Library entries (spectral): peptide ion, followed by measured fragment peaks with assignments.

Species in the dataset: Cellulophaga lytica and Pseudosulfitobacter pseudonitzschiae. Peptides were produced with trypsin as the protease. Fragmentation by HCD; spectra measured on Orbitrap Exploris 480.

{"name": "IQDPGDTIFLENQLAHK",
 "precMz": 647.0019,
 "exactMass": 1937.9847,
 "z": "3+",
 "Mz": [110.07,120.08,129.10,131.12,136.08,147.11,200.14,201.12,215.14,225.12,242.15,243.13,244.09,270.11,284.17,292.16,317.11,353.15,355.21,357.18,371.16,468.30,484.24,486.18,528.28,557.29,573.84,581.25,582.84,583.35,599.27,603.31,605.82,631.42,637.87,638.38,649.33,706.40,710.41,727.32,759.49,762.42,779.44,780.43,782.92,783.42,791.92,822.42,839.44,840.43,841.42,849.43,862.99,877.44,887.59,904.38,905.40,936.52,952.52,1050.65,1065.56,1099.59,1212.68,1213.66],
 "h": [10,37,70,28,26,19,10,10,19,16,30,22,24,19,20,23,11,14,13,21,20,9,15,14,9,13,9,10,14,11,13,10,16,9,32,34,9,18,17,16,100,18,12,17,9,11,42,8,41,27,8,19,10,12,12,11,10,20,37,9,18,66,16,8],
 "assignment": ["imm H","imm F","y1-H2O","","","y1","","","","b2-NH3","b2","","","internal DPG","y2","","","","y3","b3","internal PGDT","y4","internal PGDTI","","y14 3+","","","","","","","","","","","","","","","b7","","","","","y14-H2O 2+","y14-H2O 2+ iso1","y14 2+","","y7","y15-H2O 2+","","y15 2+","","","","","","","y8","","","y9","y10",""]}
Probability correct: 99%

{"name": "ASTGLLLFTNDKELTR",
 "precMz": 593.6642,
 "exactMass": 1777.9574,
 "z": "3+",
 "Mz": [110.07,120.08,131.08,136.08,157.13,159.08,175.12,185.13,199.18,219.11,227.18,233.17,242.11,254.15,261.16,272.16,284.20,299.14,332.20,376.19,478.24,481.73,482.23,488.76,518.29,534.97,542.80,557.98,558.77,559.27,562.29,609.29,609.79,610.30,618.83,625.31,646.39,658.30,666.81,667.31,675.37,696.35,723.35,723.85,731.92,760.43,761.42,780.41,788.38,797.39,808.93,810.96,825.39,832.90,875.46,876.49,947.54,976.51,1019.47,1084.59,1116.53,1117.53,1123.58,1236.67],
 "h": [18,63,23,60,41,23,16,38,12,13,11,30,11,12,13,15,15,8,15,9,10,11,15,21,10,37,11,19,43,71,87,21,43,18,100,9,11,18,10,34,87,20,14,28,26,50,16,10,8,49,28,28,21,20,20,23,21,43,11,11,32,45,49,18],
 "assignment": ["","imm F","a2","","","b2","y1","","internal LL-CO","","internal LL","internal LF-CO","b3-H2O","internal TGL-H2O","internal LF","internal TGL","internal GLL","b4-H2O","","","","","","y8 2+","y4","","","","","","y9 2+","","","","y10 2+","","y5","","","","y11 2+","","","","y12 2+","y13 2+","y6","","","","","y14 2+","","","y7","","","y8","","","","","y9","y10"]}
Probability correct: 99%

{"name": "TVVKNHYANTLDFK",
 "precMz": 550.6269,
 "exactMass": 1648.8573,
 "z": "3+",
 "Mz": [110.07,120.08,129.10,130.09,136.08,147.11,173.13,175.12,201.12,244.13,244.17,260.20,272.12,278.12,294.18,315.20,330.66,338.19,353.18,357.22,366.20,380.20,385.21,407.73,415.78,444.28,451.28,456.28,501.80,518.28,541.79,542.33,566.29,611.81,618.39,625.37,646.38,660.31,679.37,694.36,716.88,717.47,725.38,737.38,742.37,750.38,759.39,760.38,793.42,808.42,821.42,823.40,824.41,830.57,842.46,858.45,873.42,887.56,929.50,937.44,946.51,955.55,1002.58,1156.60],
 "h": [9,18,100,19,71,41,70,8,24,14,25,20,16,9,38,9,9,8,27,9,8,12,11,9,8,52,13,14,40,12,10,40,16,8,23,30,28,93,17,22,9,34,28,9,8,38,87,31,16,17,14,32,11,15,22,25,9,17,8,18,20,22,12,9],
 "assignment": ["imm H","imm F","y1-H2O","y1-NH3","imm Y","y1","a2","","b2","","","","","","y2","","","","","","","","","","","","","","","","","b5","","","","","","","","","","","y12 2+","y6","","","","","","y7","","","","","b7","","","","","","","","",""]}
Probability correct: 99%

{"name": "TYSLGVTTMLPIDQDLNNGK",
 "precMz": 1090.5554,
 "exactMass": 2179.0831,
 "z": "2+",
 "Mz": [121.17,121.23,129.10,136.08,173.13,201.12,237.12,258.14,265.12,334.14,341.18,352.15,360.20,419.22,432.22,440.24,447.22,476.26,486.23,504.25,545.30,569.26,585.30,603.32,621.32,660.32,682.33,704.35,749.36,771.35,787.39,788.39,805.40,815.42,862.42,903.42,918.36,921.48,922.47,936.44,937.43,951.45,990.43,990.95,1064.54,1073.49,1081.52,1082.02,1095.53,1096.53,1113.55,1226.64,1228.62,1259.55,1357.68,1358.67,1458.73,1459.71,1559.78,1561.75,1610.74,1611.70,1715.83,1716.83],
 "h": [5,9,7,6,5,5,11,6,8,15,5,12,5,7,9,6,6,5,6,13,10,5,8,14,8,5,5,5,12,5,6,11,6,5,5,13,8,12,7,5,6,7,6,11,7,6,6,16,5,17,100,33,7,7,13,10,11,12,22,5,5,5,5,7],
 "assignment": ["","","y1-H2O","imm Y","internal SL-CO","internal SL","a2","internal SLG","b2","b3-H2O","","b3","","","y4","","b4-H2O","","","b5-H2O","y5","internal PIDQD","","b6-H2O","b6","y6","","b7-H2O","","y7-NH3","","y7","b8-H2O","","","y8","","","","b9-H2O","","","","","","","","precursor-NH3 2+","y10-H2O","y10-NH3","y10","y11","","","y12","","y13","","y14","","","","y16","y16 iso1"]}
Probability correct: 99%